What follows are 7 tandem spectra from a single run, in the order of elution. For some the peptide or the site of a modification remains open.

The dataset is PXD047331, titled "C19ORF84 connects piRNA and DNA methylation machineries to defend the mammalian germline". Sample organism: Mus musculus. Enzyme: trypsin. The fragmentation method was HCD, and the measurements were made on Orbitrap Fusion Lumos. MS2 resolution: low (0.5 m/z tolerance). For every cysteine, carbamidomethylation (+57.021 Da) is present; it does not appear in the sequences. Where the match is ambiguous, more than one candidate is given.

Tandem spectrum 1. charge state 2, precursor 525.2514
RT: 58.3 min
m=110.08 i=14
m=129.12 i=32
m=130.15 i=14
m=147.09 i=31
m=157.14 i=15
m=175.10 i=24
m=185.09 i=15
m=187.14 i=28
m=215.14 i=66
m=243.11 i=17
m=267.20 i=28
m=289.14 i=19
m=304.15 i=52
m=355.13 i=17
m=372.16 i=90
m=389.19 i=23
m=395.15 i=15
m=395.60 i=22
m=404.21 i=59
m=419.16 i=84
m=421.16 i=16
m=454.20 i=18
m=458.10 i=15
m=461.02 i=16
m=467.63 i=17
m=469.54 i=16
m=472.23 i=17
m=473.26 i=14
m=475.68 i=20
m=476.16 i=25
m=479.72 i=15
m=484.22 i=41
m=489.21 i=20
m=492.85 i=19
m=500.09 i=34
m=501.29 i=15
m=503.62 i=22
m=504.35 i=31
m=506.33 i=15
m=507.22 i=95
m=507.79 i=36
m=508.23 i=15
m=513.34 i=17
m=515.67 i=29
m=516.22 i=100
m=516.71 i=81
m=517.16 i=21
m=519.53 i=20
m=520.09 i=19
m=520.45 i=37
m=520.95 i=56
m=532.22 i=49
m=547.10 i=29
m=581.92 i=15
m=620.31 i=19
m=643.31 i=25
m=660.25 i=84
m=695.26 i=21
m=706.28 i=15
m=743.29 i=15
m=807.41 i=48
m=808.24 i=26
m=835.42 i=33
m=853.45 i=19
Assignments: [(175.10, "y1"), (304.15, "y2"), (419.16, "y3"), (532.22, "y4"), (660.25, "y5"), (807.41, "y6"), (404.21, "y6^2+"), (243.11, "b2"), (157.14, "y1-18"), (643.31, "y5-17"), (372.16, "b3-18"), (215.14, "a2"), (516.22, "precursor-18^2+"), (808.24, "y6 13C")]
Ranked matches: {"EIM[Oxidation]QIDER": 0.99}
Mods: oxidation on M3; Elemental formula: C42H72N12O17S; Intensity explained: 37%; Order not fixed by the main ion series: E1-I2

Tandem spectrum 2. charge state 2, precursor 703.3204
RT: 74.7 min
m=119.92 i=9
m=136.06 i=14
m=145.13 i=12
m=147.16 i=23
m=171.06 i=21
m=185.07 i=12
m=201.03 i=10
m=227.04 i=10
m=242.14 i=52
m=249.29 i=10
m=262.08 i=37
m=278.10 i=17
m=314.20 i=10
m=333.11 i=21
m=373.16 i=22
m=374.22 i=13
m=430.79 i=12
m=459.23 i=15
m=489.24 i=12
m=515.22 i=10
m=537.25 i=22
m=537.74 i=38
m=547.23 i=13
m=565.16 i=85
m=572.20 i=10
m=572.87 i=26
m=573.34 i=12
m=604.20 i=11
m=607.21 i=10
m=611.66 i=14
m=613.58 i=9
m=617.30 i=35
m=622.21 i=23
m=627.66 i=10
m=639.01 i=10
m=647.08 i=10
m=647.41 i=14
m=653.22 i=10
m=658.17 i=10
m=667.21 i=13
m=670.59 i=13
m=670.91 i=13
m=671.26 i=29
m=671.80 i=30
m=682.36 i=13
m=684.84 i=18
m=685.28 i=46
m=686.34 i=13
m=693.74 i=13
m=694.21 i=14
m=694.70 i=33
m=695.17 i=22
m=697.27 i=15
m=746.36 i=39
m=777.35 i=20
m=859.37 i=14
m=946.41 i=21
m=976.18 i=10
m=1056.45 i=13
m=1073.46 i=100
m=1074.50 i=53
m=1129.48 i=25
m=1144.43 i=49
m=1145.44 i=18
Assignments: [(373.16, "y3"), (617.30, "y5"), (777.35, "y6"), (1073.46, "y9"), (537.74, "y9^2+"), (1144.43, "y10"), (572.87, "y10^2+"), (262.08, "b2"), (333.11, "b3"), (1056.45, "y9-17"), (694.70, "precursor-18^2+"), (119.92, "imm(F)"), (1074.50, "y9 13C"), (1145.44, "y10 13C")]
Ranked matches: {"TCAPAQCPFPTR": 0.99}
Mods: only the fixed ones; Elemental formula: C59H92N18O18S2; Intensity explained: 35%; Order not fixed by the main ion series: T1-C2, P4-Q6, P8-F9, P10-R12

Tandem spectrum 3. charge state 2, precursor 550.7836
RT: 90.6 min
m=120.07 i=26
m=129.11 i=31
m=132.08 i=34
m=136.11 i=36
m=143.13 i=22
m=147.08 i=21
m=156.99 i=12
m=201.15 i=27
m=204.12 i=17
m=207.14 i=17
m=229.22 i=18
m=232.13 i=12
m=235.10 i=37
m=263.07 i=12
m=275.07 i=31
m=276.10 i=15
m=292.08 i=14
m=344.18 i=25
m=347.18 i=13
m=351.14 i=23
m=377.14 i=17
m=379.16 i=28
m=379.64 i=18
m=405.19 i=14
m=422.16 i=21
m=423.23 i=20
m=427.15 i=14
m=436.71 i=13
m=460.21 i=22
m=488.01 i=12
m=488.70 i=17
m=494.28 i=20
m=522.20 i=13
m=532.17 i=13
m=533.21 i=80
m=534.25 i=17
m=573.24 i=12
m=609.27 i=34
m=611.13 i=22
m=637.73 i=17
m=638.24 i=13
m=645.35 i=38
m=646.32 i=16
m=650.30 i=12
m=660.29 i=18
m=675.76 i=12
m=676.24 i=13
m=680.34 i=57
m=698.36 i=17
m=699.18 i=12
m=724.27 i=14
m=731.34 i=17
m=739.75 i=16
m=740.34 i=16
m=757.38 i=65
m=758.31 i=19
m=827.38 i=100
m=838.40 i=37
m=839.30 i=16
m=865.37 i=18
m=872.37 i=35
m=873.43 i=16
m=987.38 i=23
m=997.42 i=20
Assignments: [(232.13, "y2"), (347.18, "y3"), (460.21, "y4"), (573.24, "y5"), (660.29, "y6"), (757.38, "y7"), (379.16, "y7^2+"), (872.37, "y8"), (436.71, "y8^2+"), (987.38, "y9"), (494.28, "y9^2+"), (229.22, "b2"), (344.18, "b3"), (156.99, "y1-18"), (740.34, "y7-17"), (201.15, "a2"), (758.31, "y7 13C"), (873.43, "y8 13C")]
Ranked matches: {"LDDPSLLDGR": 0.99}
Mods: none; Elemental formula: C46H77N13O18; Intensity explained: 26%; Order not fixed by the main ion series: G9-R10

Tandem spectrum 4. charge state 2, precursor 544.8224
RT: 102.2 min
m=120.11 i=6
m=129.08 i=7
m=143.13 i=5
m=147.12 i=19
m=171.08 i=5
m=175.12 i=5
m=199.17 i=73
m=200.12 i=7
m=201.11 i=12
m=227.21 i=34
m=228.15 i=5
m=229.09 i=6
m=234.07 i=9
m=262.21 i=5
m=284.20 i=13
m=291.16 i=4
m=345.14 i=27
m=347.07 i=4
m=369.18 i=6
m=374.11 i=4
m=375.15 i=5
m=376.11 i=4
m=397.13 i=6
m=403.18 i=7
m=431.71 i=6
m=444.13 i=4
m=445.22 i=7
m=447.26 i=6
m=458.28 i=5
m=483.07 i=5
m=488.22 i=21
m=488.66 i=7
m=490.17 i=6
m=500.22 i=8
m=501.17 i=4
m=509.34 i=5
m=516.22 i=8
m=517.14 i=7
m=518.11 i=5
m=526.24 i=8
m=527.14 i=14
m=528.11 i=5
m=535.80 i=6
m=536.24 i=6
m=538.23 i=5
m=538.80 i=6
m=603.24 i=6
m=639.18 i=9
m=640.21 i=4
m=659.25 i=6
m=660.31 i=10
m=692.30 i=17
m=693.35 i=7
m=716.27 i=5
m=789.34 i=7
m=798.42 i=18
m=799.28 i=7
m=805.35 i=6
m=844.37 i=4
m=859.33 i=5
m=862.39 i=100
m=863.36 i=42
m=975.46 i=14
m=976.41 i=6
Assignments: [(147.12, "y1"), (345.14, "y3"), (458.28, "y4"), (692.30, "y6"), (805.35, "y7"), (403.18, "y7^2+"), (862.39, "y8"), (431.71, "y8^2+"), (975.46, "y9"), (488.22, "y9^2+"), (227.21, "b2"), (284.20, "b3"), (397.13, "b4"), (129.08, "y1-18"), (844.37, "y8-18"), (526.24, "b5-18"), (199.17, "a2"), (369.18, "a4"), (516.22, "a5"), (535.80, "precursor-18^2+"), (693.35, "y6 13C"), (863.36, "y8 13C"), (976.41, "y9 13C")]
Ranked matches: {"LLGLM[Oxidation]SLPTK": 0.99}
Mods: oxidation on M5; Elemental formula: C49H89N11O14S; Intensity explained: 63%; Order not fixed by the main ion series: M5-S6, P8-T9

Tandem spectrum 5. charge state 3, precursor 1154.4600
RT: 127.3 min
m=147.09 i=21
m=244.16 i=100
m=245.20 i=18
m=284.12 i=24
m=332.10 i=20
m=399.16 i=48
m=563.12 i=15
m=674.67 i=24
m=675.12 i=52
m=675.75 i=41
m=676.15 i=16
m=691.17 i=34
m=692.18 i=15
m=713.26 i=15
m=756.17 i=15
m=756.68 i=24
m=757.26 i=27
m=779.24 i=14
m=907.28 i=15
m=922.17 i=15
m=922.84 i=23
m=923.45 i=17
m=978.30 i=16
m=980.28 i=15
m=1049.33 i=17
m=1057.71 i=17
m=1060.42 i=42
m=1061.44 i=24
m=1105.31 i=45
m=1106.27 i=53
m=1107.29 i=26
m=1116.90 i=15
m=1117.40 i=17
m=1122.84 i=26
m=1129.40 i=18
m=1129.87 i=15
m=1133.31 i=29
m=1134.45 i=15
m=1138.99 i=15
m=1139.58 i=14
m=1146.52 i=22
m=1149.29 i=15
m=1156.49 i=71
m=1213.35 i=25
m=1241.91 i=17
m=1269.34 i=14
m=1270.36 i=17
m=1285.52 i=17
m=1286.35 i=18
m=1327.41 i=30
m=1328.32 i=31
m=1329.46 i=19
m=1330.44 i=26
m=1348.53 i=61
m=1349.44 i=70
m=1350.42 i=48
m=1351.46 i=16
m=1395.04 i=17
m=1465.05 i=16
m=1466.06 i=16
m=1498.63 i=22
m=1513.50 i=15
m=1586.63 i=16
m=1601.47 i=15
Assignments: [(147.09, "y1"), (244.16, "y2"), (1348.53, "y12"), (675.12, "y12^2+"), (922.17, "y16^2+"), (691.17, "b6"), (1270.36, "b11"), (1057.71, "b18^2+"), (1106.27, "b19^2+"), (399.16, "y4-17"), (1330.44, "y12-18"), (692.18, "b6 13C")]
Ranked matches: {"[Acetyl]-SYPADDYESEAAYDPYAYPGDYDM[Oxidation]HTGDPK": 0.60, "something else": 0.40}

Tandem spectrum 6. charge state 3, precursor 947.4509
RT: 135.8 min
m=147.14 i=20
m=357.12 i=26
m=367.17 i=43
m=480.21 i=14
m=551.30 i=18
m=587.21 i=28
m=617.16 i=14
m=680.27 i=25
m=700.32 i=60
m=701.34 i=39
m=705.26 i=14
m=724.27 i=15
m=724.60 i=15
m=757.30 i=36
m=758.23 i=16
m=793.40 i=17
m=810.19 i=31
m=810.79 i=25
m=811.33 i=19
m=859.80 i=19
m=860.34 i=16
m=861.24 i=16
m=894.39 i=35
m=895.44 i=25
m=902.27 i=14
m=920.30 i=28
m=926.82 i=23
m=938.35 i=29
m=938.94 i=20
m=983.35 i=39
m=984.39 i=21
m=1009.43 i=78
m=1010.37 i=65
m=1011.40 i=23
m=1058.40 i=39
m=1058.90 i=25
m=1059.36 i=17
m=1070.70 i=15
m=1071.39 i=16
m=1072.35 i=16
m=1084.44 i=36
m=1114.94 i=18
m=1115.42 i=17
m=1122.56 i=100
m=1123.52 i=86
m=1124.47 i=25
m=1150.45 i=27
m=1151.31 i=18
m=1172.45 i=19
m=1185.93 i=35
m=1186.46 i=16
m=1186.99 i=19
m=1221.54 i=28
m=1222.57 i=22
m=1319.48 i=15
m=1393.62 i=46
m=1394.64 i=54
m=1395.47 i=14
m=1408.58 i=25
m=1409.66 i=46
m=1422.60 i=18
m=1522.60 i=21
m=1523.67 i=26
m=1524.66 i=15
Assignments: [(147.14, "y1"), (367.17, "y3"), (480.21, "y4"), (551.30, "y5"), (680.27, "y6"), (793.40, "y7"), (894.39, "y8"), (1009.43, "y9"), (1122.56, "y10"), (1221.54, "y11"), (1393.62, "y13"), (1522.60, "y14"), (1071.39, "y20^2+"), (587.21, "b5"), (700.32, "b6"), (757.30, "b7"), (983.35, "b9"), (1084.44, "b10"), (724.60, "b13^2+"), (810.19, "b15^2+"), (859.80, "b16^2+"), (1172.45, "b22-17^2+ or b22-18^2+"), (758.23, "b7 13C"), (895.44, "y8 13C"), (984.39, "b9 13C"), (1123.52, "y10 13C"), (1222.57, "y11 13C")]
Ranked matches: {"M[Oxidation]RGPELGPETSM[Oxidation]EGDVLDTLEALGYK": 0.99}
Mods: oxidation on M1 and oxidation on M12; Elemental formula: C120H194N30O45S2; Intensity explained: 51%; Order not fixed by the main ion series: M1-E5, P8-E9, S11-M12, G14-D15, G24-Y25

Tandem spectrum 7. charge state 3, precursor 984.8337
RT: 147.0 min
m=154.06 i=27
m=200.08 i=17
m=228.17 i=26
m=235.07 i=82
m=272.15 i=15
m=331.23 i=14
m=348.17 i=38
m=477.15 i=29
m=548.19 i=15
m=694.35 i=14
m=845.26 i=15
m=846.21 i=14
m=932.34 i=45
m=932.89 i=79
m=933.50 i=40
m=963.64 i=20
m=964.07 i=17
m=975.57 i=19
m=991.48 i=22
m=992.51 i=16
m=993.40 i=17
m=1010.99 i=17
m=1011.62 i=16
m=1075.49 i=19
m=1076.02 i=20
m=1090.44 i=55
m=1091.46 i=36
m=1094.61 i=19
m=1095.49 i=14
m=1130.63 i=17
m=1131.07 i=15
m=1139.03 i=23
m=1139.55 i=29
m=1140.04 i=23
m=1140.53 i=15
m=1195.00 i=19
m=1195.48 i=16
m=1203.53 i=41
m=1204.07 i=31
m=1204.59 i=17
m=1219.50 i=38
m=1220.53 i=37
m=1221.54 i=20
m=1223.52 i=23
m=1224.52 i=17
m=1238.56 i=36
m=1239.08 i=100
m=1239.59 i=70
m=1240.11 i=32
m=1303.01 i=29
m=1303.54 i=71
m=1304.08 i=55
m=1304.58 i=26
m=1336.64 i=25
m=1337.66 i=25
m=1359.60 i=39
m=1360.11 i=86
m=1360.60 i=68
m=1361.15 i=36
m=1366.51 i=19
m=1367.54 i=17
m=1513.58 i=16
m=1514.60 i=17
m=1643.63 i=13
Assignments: [(331.23, "y3"), (694.35, "y6"), (1094.61, "y10"), (1223.52, "y11"), (1336.64, "y12"), (1010.99, "y18^2+"), (1075.49, "y19^2+"), (1139.55, "y20^2+"), (1203.53, "y21^2+"), (1239.08, "y22^2+"), (1303.54, "y23^2+"), (1360.11, "y24^2+"), (235.07, "b2"), (348.17, "b3"), (477.15, "b4"), (548.19, "b5"), (1095.49, "y10 13C"), (1224.52, "y11 13C"), (1337.66, "y12 13C")]
Ranked matches: {"SM[Oxidation]LEAQQEALEELKLESAELYAEAIK": 0.90}
Mods: oxidation on M2; Elemental formula: C128H210N30O47S; Intensity explained: 35%; Order not fixed by the main ion series: S1-M2, A9-K14, S17-L20, Y21-E23, A24-K26